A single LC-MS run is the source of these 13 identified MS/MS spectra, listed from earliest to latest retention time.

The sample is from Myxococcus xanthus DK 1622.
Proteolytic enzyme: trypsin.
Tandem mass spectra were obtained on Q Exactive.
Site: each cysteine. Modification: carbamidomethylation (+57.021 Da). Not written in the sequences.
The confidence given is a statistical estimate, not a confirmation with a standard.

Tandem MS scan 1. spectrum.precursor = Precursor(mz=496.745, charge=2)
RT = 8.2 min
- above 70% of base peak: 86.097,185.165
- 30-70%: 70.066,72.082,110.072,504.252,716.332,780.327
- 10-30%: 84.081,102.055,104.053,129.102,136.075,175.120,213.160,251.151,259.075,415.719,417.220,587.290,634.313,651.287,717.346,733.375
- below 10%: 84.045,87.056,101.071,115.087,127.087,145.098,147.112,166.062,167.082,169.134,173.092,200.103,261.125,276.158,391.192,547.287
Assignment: LVEM[Oxidation]SGGQR
Estimated probability: 0.99
Matched intensity: 64%; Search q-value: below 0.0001; Protein's organism: Myxococcus xanthus
Fragment annotation: {"imm. V": 72.082, "imm. E-H2O": 84.045, "imm. L/I": 86.097, "imm. Q": 101.071, "imm. E": 102.055, "imm. M": 104.053, "y1": 175.120, "a2": 185.165, "b2": 213.160, "y4": 417.220, "y5": 504.252, "y6-CH4SO": 587.290, "y6": 651.287, "y7-CH4SO": 716.332, "y7": 780.327}

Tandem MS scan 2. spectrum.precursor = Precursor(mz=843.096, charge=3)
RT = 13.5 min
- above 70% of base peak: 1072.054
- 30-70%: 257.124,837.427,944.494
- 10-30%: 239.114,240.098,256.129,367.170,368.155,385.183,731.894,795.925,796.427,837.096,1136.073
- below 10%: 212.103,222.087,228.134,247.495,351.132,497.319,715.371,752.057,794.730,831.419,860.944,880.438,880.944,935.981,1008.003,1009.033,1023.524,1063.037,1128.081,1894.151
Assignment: QQQPGTPAEGAPQQEQAQRPPRK
Estimated probability: 0.90
Matched intensity: 86%; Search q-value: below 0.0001; Protein's organism: Myxococcus xanthus
Fragment annotation: {"b2-H2O": 239.114, "b2-NH3": 240.098, "internal PGT": 256.129, "b2": 257.124, "b3-H2O": 367.170, "b3-NH3": 368.155, "b3": 385.183, "y4": 497.319, "y12²⁺": 731.894, "y14²⁺": 795.925, "y14²⁺ 13C": 796.427, "prec-H2O³⁺": 837.096, "prec-NH3³⁺": 837.427, "y17-NH3²⁺": 935.981, "y17²⁺": 944.494, "y19²⁺": 1023.524, "y20-H2O²⁺": 1063.037, "y20²⁺": 1072.054, "y21²⁺": 1136.073}

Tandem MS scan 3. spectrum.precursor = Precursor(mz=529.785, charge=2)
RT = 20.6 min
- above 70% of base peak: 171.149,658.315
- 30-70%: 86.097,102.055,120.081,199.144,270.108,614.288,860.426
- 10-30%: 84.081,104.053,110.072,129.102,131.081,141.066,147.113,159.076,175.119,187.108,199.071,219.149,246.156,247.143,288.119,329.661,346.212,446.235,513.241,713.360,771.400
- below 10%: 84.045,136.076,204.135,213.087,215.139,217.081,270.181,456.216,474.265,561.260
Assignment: VVFVTGHDGK
Estimated probability: 0.99
Matched intensity: 41%; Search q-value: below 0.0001; Protein's organism: Myxococcus xanthus
Fragment annotation: {"imm. K-NH3": 84.081, "imm. H": 110.072, "imm. F": 120.081, "y1-H2O": 129.102, "y1": 147.113, "a2": 171.149, "y2-NH3": 187.108, "b2": 199.144, "y2": 204.135, "b3": 346.212, "y4": 456.216, "y5": 513.241, "y6": 614.288, "y7": 713.360, "y8": 860.426}
Further peaks fit a co-eluting peptide: ASELPDAEAR [z=2] - b2 159.076, y1 175.119, y2 246.156, b3 288.119, y4 446.235, y5 561.260, y6 658.315, y7 771.400

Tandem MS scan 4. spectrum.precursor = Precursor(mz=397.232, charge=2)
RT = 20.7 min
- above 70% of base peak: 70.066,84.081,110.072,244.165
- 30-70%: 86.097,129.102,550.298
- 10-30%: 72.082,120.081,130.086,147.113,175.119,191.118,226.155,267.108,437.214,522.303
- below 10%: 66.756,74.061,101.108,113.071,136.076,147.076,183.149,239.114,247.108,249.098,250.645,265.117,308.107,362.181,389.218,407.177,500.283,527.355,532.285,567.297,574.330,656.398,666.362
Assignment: HELGLPK
Estimated probability: 0.99
Matched intensity: 81%; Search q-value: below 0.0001; Protein's organism: Myxococcus xanthus
Fragment annotation: {"imm. P": 70.066, "imm. K-NH3": 84.081, "imm. L/I": 86.097, "imm. K": 101.108, "imm. H": 110.072, "y1-H2O": 129.102, "y1-NH3": 130.086, "y1": 147.113, "y2-H2O": 226.155, "a2": 239.114, "y2": 244.165, "b2-H2O": 249.098, "b2": 267.108, "b3-H2O": 362.181, "b4": 437.214, "a5": 522.303, "y5": 527.355, "b5-H2O": 532.285, "b5": 550.298, "y6": 656.398}

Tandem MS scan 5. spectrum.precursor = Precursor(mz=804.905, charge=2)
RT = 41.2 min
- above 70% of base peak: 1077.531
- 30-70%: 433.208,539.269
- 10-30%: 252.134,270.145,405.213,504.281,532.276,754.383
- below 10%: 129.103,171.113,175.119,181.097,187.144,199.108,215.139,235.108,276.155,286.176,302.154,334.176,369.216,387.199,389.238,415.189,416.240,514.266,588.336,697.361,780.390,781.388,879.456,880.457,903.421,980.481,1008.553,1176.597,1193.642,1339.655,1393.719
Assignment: PTAYVPPEPGGGVPDR
Estimated probability: 0.90
Matched intensity: 82%
Fragment annotation: {"a2": 171.113, "y1": 175.119, "b2-H2O": 181.097, "b2": 199.108, "internal AY": 235.108, "b3-H2O": 252.134, "b3": 270.145, "internal AYV": 334.176, "y3": 387.199, "a4": 405.213, "b4": 433.208, "a5": 504.281, "b5-H2O": 514.266, "b5": 532.276, "y11²⁺": 539.269, "y8": 754.383, "y10": 980.481, "y11": 1077.531, "y12": 1176.597, "y13": 1339.655}

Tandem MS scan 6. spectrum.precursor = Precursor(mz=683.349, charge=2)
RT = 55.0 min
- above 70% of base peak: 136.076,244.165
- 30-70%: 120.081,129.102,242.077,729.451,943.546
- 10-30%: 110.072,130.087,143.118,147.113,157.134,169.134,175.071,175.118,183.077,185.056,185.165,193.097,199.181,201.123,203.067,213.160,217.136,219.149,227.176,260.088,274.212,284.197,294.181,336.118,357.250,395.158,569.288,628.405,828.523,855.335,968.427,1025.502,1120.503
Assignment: DSGYDVTATVLPK
Estimated probability: 0.99
Matched intensity: 61%; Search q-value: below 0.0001; Protein's organism: Myxococcus xanthus
Fragment annotation: {"y1-H2O": 129.102, "y1-NH3": 130.087, "imm. Y": 136.076, "y1": 147.113, "a2": 175.071, "b2-H2O": 185.056, "internal VL-CO": 185.165, "internal VT": 201.123, "b2": 203.067, "internal VL": 213.160, "b3-H2O": 242.077, "y2": 244.165, "b3": 260.088, "internal GYD": 336.118, "y3": 357.250, "y6": 628.405, "y7": 729.451, "y8": 828.523, "y9": 943.546}

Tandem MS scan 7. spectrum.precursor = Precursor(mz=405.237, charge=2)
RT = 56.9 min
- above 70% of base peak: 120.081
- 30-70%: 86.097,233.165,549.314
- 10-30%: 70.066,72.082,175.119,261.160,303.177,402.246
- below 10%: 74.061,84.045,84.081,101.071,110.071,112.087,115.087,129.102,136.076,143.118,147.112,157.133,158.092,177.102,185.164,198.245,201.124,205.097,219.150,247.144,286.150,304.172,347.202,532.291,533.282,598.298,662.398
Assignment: FLFVGAR
Estimated probability: 0.99
Matched intensity: 83%; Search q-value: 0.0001; Protein's organism: Myxococcus xanthus
Fragment annotation: {"imm. V": 72.082, "imm. L/I": 86.097, "imm. R-NH3": 112.087, "imm. F": 120.081, "y1-NH3": 158.092, "y1": 175.119, "internal FV-CO": 219.150, "a2": 233.165, "internal FV": 247.144, "b2": 261.160, "y3-NH3": 286.150, "y3": 303.177, "y4": 402.246, "y5-NH3": 532.291, "y5": 549.314, "y6": 662.398}

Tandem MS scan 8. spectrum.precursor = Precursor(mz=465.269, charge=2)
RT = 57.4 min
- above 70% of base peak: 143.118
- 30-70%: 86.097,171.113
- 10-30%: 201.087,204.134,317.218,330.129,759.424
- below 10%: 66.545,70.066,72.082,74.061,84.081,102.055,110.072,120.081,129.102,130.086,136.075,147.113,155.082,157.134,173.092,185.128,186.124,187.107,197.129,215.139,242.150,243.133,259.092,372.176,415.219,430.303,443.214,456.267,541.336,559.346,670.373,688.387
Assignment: GLAEEILGK
Estimated probability: 0.99
Matched intensity: 92%; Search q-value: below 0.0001; Protein's organism: Myxococcus xanthus
Fragment annotation: {"imm. K-NH3": 84.081, "imm. L/I": 86.097, "imm. E": 102.055, "y1-H2O": 129.102, "y1-NH3": 130.086, "a2": 143.118, "y1": 147.113, "internal LA-CO": 157.134, "b2": 171.113, "internal AE-CO": 173.092, "internal LA": 185.128, "y2-H2O": 186.124, "y2-NH3": 187.107, "internal AE": 201.087, "y2": 204.134, "internal EI-CO": 215.139, "b3": 242.150, "internal EI": 243.133, "internal EE": 259.092, "y3": 317.218, "internal AEE": 330.129, "internal EEI": 372.176, "y4": 430.303, "internal LAEE": 443.214, "prec-H2O²⁺": 456.267, "y5-H2O": 541.336, "y5": 559.346, "y6-H2O": 670.373, "y6": 688.387, "y7": 759.424}

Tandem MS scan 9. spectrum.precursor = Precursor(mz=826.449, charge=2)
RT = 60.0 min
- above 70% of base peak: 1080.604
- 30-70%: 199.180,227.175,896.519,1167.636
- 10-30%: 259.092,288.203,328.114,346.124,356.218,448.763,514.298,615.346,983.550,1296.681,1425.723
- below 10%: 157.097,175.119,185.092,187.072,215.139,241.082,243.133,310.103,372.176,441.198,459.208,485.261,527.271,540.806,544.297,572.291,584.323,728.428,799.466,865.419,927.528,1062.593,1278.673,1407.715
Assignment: LIEESPSPALTPELR
Estimated probability: 0.99
Matched intensity: 96%; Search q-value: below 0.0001
Fragment annotation: {"internal SP-CO": 157.097, "y1": 175.119, "internal SP": 185.092, "a2": 199.180, "internal LT": 215.139, "b2": 227.175, "internal EE-H2O": 241.082, "internal IE": 243.133, "internal EE": 259.092, "y2": 288.203, "internal EES-H2O": 328.114, "internal EES": 346.124, "b3": 356.218, "internal IEE": 372.176, "y8²⁺": 448.763, "internal IEES": 459.208, "b4": 485.261, "y4": 514.298, "y10²⁺": 540.806, "a5": 544.297, "b5": 572.291, "y11²⁺": 584.323, "y5": 615.346, "y6": 728.428, "y7": 799.466, "y8": 896.519, "y9": 983.550, "y10-H2O": 1062.593, "y10": 1080.604, "y11": 1167.636, "y12-H2O": 1278.673, "y12": 1296.681, "y13-H2O": 1407.715, "y13": 1425.723}

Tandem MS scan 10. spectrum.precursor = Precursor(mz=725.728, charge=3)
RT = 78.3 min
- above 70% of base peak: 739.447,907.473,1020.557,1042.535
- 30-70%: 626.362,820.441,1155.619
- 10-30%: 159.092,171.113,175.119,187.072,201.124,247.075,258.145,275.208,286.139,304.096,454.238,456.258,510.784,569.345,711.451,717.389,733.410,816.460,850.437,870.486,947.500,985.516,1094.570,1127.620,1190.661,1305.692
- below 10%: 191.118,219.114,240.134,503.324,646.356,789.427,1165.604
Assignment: RAVELGLMDGIISSTELDKK
Estimated probability: 0.99
Matched intensity: 78%; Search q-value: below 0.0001; Protein's organism: Myxococcus xanthus
Fragment annotation: {"internal AV": 171.113, "internal IS": 201.124, "internal MD": 247.075, "y2": 275.208, "internal DGI": 286.139, "internal MDG": 304.096, "y8²⁺": 454.238, "b4": 456.258, "y4": 503.324, "y9²⁺": 510.784, "b5": 569.345, "b6": 626.362, "a7": 711.451, "y6": 733.410, "b7": 739.447, "y7": 820.441, "b8": 870.486, "y8": 907.473, "b9": 985.516, "y9": 1020.557, "b10": 1042.535, "a11": 1127.620, "b11": 1155.619, "y11": 1190.661, "y12": 1305.692}

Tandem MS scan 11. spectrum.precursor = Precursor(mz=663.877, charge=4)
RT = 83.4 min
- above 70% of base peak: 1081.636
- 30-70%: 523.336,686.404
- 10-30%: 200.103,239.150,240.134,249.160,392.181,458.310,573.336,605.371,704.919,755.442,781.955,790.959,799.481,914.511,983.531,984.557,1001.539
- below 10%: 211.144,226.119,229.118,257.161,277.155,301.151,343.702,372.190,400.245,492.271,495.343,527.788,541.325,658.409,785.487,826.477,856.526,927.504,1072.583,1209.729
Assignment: GRPLVYLDSAATAQKPQAVIDALVR
Estimated probability: 0.99
Matched intensity: 93%; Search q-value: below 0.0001; Protein's organism: Myxococcus xanthus
Fragment annotation: {"internal AQ": 200.103, "internal PL": 211.144, "internal PQ": 226.119, "internal LD": 229.118, "internal YL-CO": 249.160, "y2-NH3": 257.161, "internal YL": 277.155, "internal TAQ": 301.151, "b6²⁺": 343.702, "internal ATAQ": 372.190, "internal YLD": 392.181, "b7²⁺": 400.245, "y4": 458.310, "b9-H2O²⁺": 492.271, "a5": 495.343, "b5": 523.336, "b10-H2O²⁺": 527.788, "y10²⁺": 541.325, "y5": 573.336, "y11²⁺": 605.371, "a6": 658.409, "b6": 686.404, "y13²⁺": 704.919, "y14²⁺": 755.442, "y15-H2O²⁺": 781.955, "y7": 785.487, "y15²⁺": 790.959, "b7": 799.481, "y16²⁺": 826.477, "y8": 856.526, "b8": 914.511, "y18²⁺": 927.504, "b9-H2O": 983.531, "b9": 1001.539, "b10": 1072.583, "y10": 1081.636, "y11": 1209.729}

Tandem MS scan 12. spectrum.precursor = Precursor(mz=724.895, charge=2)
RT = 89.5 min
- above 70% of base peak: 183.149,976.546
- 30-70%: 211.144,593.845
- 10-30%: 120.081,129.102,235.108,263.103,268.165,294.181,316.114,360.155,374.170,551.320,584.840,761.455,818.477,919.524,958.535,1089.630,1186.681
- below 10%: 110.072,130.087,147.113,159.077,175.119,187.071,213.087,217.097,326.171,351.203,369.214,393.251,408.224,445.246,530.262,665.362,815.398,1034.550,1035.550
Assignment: FDPIGTGPLGTVFK
Estimated probability: 0.99
Matched intensity: 85%; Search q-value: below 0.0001; Protein's organism: Myxococcus xanthus
Fragment annotation: {"imm. F": 120.081, "y1-H2O": 129.102, "y1-NH3": 130.087, "y1": 147.113, "internal GT": 159.077, "internal PI-CO": 183.149, "internal PI": 211.144, "internal DP": 213.087, "a2": 235.108, "b2": 263.103, "internal PIG": 268.165, "y2": 294.181, "internal DPI": 326.171, "b3": 360.155, "internal PIGT": 369.214, "y3": 393.251, "b5": 530.262, "y5": 551.320, "y12-H2O²⁺": 584.840, "y12²⁺": 593.845, "y7": 761.455, "y8": 818.477, "y9": 919.524, "y10-H2O": 958.535, "y10": 976.546, "y11": 1089.630, "y12": 1186.681}

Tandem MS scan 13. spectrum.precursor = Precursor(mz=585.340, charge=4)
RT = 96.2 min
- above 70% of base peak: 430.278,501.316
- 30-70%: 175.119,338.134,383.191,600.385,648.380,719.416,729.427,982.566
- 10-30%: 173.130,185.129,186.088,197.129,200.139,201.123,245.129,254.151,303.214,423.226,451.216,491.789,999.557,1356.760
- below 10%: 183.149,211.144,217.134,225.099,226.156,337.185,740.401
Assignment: GQYQLKPALPFIPGVEVAGVVR
Estimated probability: 0.90
Matched intensity: 66%; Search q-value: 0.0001; Protein's organism: Myxococcus xanthus
Fragment annotation: {"y1": 175.119, "internal LP-CO": 183.149, "internal AL": 185.129, "b2": 186.088, "internal LP": 211.144, "internal PF-CO": 217.134, "internal KP": 226.156, "internal PF": 245.129, "internal PGV": 254.151, "internal PGVE": 383.191, "y4": 430.278, "y10²⁺": 491.789, "y5": 501.316, "y6": 600.385, "y7": 729.427, "y10": 982.566, "b9": 999.557, "b12": 1356.760}